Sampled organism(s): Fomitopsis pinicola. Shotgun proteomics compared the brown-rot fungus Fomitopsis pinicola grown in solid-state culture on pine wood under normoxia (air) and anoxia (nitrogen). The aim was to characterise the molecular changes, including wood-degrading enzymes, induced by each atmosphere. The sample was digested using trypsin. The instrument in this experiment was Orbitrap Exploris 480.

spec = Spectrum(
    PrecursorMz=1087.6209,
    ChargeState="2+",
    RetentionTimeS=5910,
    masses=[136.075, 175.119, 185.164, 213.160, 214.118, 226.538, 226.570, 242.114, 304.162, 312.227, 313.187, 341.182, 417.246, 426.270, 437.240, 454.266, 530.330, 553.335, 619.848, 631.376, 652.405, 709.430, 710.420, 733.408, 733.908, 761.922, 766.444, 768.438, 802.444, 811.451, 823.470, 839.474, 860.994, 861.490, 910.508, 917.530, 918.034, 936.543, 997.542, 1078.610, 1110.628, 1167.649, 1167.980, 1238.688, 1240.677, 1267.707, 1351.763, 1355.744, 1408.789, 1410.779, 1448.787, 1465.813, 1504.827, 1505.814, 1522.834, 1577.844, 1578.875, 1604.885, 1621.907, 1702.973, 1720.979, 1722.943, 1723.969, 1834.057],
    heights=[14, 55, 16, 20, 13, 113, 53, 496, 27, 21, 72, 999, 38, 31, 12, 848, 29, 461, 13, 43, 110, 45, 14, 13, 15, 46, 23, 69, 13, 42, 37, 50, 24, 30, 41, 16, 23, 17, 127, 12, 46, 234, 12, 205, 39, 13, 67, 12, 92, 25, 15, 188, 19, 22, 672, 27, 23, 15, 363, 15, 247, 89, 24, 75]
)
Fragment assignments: 175.119 y1 +R, 304.162 y2 +E, 417.246 y3 +L, 530.330 y4 +L, 631.376 y5 +T, 768.438 y6 +H, 839.474 y7 +A, 910.508 y8 +A, 997.542 y9 +S, 1110.628 y10 +L, 1167.649 y11 +G, 1238.688 y12 +A, 619.848 y12 2+, 1351.763 y13 +L, 1408.789 y14 +G, 1465.813 y15 +G, 733.408 y15 2+, 1522.834 y16 +G, 761.922 y16 2+, 1621.907 y17 +V, 811.451 y17 2+, 1720.979 y18 +V, 860.994 y18 2+, 1834.057 y19 +I, 917.530 y19 2+, 242.114 b2 +[Acetyl]-AQ, 341.182 b3 +V, 454.266 b4 +I, 553.335 b5 +V, 652.405 b6 +V, 709.430 b7 +G, 766.444 b8 +G, 823.470 b9 +G, 936.543 b10 +L, 1448.787 y15-NH3, 1504.827 y16-H2O, 1505.814 y16-NH3, 1604.885 y17-NH3, 802.444 y17-H2O 2+, 1702.973 y18-H2O, 437.240 b4-NH3, 214.118 a2, 313.187 a3, 426.270 a4, 1078.610 precursor-H2O 2+, 185.164 internal-VI-CO, 213.160 internal-VI, 312.227 internal-VIV, 733.908 y15 2+ iso1, 861.490 y18 2+ iso1, 918.034 y19 2+ iso1
Leading candidate: [Acetyl]-AQVIVVGGGLAGLSAAHTLLER
Probability correct: 0.99
Modifications: acetylation on the N-terminus; Formula: C96H164N28O29; Monoisotopic mass: 2173.2219 Da; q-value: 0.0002; Observed mass: 2173.227 Da; Order not fixed by the main ion series: A1-Q2